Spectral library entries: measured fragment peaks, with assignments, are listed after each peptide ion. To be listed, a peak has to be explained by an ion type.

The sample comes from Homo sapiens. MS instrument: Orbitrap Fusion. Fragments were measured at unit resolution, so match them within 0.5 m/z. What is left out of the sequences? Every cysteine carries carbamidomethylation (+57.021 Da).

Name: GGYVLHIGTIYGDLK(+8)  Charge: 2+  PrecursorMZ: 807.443
136.1 [88] [immonium Y]
155.1 [47] [y1]
250.2 [14] [y2-H2O or a3]
268.2 [76] [y2]
278.1 [83] [b3]
349.2 [36] [a4]
377.2 [40] [b4]
378.1 [10] [b4 13C]
383.2 [11] [y3]
440.2 [25] [y4]
462.3 [17] [a5]
490.3 [11] [b5]
562.9 [43] [y10²⁺]
585.3 [14] [y5-H2O]
599.3 [35] [a6]
603.3 [40] [y5]
619.5 [11] [y11²⁺]
627.4 [64] [b6]
628.4 [24] [b6 13C]
712.4 [15] [a7]
716.5 [15] [y6]
740.4 [41] [b7]
741.4 [14] [b7 13C]
797.4 [9] [b8]
798.5 [13] [prec-H2O²⁺]
857.4 [26] [y8-NH3]
858.4 [12] [y8-NH3 13C]
874.5 [100] [y8]
875.5 [39] [y8 13C]
898.4 [16] [b9]
987.5 [69] [y9]
988.5 [35] [y9 13C]
993.5 [13] [b10-H2O]
1011.5 [14] [b10]
1124.6 [71] [y10]
1125.6 [39] [y10 13C]
1237.6 [27] [y11]
1238.6 [20] [y11 13C]
1346.6 [30] [b13]
1347.6 [27] [b13 13C]
Confidence: secure

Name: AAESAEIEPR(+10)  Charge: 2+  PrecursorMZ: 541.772
115.1 [39] [a2]
143.1 [38] [b2]
185.2 [12] [y1]
264.2 [15] [y2-H2O]
272.1 [7] [b3]
282.2 [100] [y2]
341.1 [6] [b4-H2O]
411.2 [14] [y3]
524.3 [33] [y4]
525.3 [7] [y4 13C]
635.3 [6] [y5-H2O]
653.3 [33] [y5]
724.4 [29] [y6]
725.3 [10] [y6 13C]
811.3 [50] [y7]
812.4 [20] [y7 13C]
922.4 [8] [y8-H2O]
940.4 [22] [y8]
941.4 [12] [y8 13C]
Confidence: secure

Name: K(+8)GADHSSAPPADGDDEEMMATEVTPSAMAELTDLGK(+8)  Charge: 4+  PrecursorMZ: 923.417
212.1 [16] [y2]
325.2 [19] [y3]
430.3 [20] [b9²⁺]
440.2 [14] [y4]
541.3 [28] [y5]
620.9 [48] [y12²⁺]
654.4 [21] [y6]
671.4 [15] [y13²⁺]
762.3 [60] [b8]
763.3 [28] [b8 13C]
783.4 [25] [y7]
844.4 [78] [b17²⁺]
854.4 [40] [y8]
855.5 [18] [y8 13C]
909.7 [42] [b18²⁺]
975.5 [34] [b19²⁺]
985.5 [26] [y9]
986.4 [18] [y9 13C]
1011.1 [40] [b20²⁺]
1056.5 [20] [y10]
1057.4 [16] [y10 13C]
1061.6 [20] [b21²⁺]
1131.8 [16] [y21²⁺]
1143.5 [27] [y11]
1144.5 [19] [y11 13C]
1175.7 [20] [b23²⁺]
1240.6 [100] [y12]
1241.6 [74] [y12 13C]
1341.6 [24] [y13]
1342.6 [19] [y13 13C]
Confidence: secure

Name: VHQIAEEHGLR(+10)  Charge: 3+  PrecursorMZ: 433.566
185.1 [62] [y1]
209.1 [38] [a2]
237.1 [88] [b2]
246.7 [70] [y4²⁺]
302.2 [28] [y5-H2O²⁺]
355.2 [100] [y3]
365.1 [34] [b3]
411.4 [29] [y7²⁺]
450.3 [16] [a4]
492.3 [69] [y4]
493.2 [22] [y4 13C]
621.3 [43] [y5]
622.4 [17] [y5 13C]
750.3 [36] [y6]
821.4 [89] [y7]
822.4 [49] [y7 13C]
934.5 [15] [y8]
Confidence: secure

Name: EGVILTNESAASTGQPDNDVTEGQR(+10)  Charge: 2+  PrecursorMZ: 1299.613
185.1 [8] [y1]
187.1 [9] [b2]
286.1 [20] [b3]
353.2 [6] [y3-NH3]
370.2 [26] [y3]
381.1 [8] [b4-H2O]
399.2 [11] [b4]
482.2 [5] [y4-NH3]
484.2 [9] [a5]
494.2 [6] [b5-H2O]
499.2 [9] [y4]
512.3 [5] [b5]
595.2 [7] [b6-H2O]
600.2 [20] [y5]
601.1 [5] [y5 13C]
613.3 [5] [b6]
699.4 [19] [y6 or a7]
814.3 [8] [y7]
838.4 [8] [b8-H2O]
928.4 [19] [y8]
929.3 [10] [y8 13C]
997.5 [5] [b10-NH3]
1044.4 [5] [y20²⁺]
1068.5 [6] [b11-NH3]
1122.4 [5] [y10-H2O]
1123.5 [7] [y10-NH3]
1140.4 [100] [y10]
1141.4 [60] [y10 13C]
1251.4 [5] [y11-NH3]
1268.5 [7] [y11]
1325.5 [24] [y12]
1326.5 [22] [y12 13C]
1426.5 [17] [y13]
1427.6 [11] [y13 13C]
1513.5 [32] [y14]
1514.6 [21] [y14 13C]
1584.6 [20] [y15]
1585.6 [19] [y15 13C]
1655.6 [8] [y16]
1656.6 [10] [y16 13C]
1742.6 [11] [y17]
1743.7 [13] [y17 13C]
1985.7 [6] [y19]
1986.6 [5] [y19 13C]
Confidence: secure

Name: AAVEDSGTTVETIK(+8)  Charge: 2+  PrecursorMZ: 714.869
137.2 [23] [y1-H2O]
143.1 [69] [b2]
155.1 [27] [y1]
242.1 [49] [b3]
268.2 [12] [y2]
369.2 [34] [y3]
371.2 [18] [b4]
480.3 [13] [y4-H2O]
498.3 [37] [y4]
555.2 [11] [b6-H2O]
573.2 [11] [b6]
597.4 [19] [y5]
698.4 [25] [y6]
799.4 [20] [y7]
856.5 [43] [y8]
857.4 [15] [y8 13C]
925.5 [11] [y9-H2O]
943.4 [61] [y9]
944.4 [36] [y9 13C]
1040.5 [17] [y10-H2O]
1058.5 [100] [y10]
1059.5 [47] [y10 13C]
1187.5 [77] [y11]
1188.5 [43] [y11 13C]
Confidence: secure